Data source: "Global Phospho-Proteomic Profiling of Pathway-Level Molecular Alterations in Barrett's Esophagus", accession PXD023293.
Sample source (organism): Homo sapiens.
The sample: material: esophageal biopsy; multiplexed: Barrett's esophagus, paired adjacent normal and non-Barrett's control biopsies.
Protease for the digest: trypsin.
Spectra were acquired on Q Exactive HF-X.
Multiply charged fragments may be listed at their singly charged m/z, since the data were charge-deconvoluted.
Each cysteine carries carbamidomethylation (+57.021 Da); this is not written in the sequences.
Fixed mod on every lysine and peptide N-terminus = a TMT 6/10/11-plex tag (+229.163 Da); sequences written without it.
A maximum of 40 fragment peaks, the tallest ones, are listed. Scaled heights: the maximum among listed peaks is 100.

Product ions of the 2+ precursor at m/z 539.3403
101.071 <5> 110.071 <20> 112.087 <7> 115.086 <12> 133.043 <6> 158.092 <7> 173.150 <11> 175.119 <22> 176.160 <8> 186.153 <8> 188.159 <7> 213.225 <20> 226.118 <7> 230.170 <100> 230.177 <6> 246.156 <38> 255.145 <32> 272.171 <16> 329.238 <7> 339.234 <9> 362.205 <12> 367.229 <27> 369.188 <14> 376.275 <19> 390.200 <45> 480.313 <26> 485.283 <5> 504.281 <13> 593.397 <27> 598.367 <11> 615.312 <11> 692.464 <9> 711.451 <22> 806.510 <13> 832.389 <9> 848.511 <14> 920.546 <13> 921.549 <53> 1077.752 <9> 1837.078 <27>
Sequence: HLLVNPR
Reliability: secure
Modified residues: only the fixed ones | Calculated monoisotopic mass: 1076.6658 Da | Precursor error: +0.3 ppm | Explained intensity: 50% | Backbone bonds with an ion: 6 of 6 | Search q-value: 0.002 | Protein: Actin-related protein 10 (ACTR10, Q9NZ32) | Protein's organism: Homo sapiens | Neutral mass: 1076.666 Da
Peak annotations: 110.071 imm. H, 112.087 imm. R-NH3, 158.092 y1-NH3, 175.119 y1, 230.170 tag ion, 255.145 y2-NH3, 272.171 y2, 339.234 a1, 367.229 b1, 369.188 y3-NH3, 480.313 b2, 485.283 y4, 593.397 b3, 598.367 y5, 692.464 b4, 711.451 y6, 806.510 b5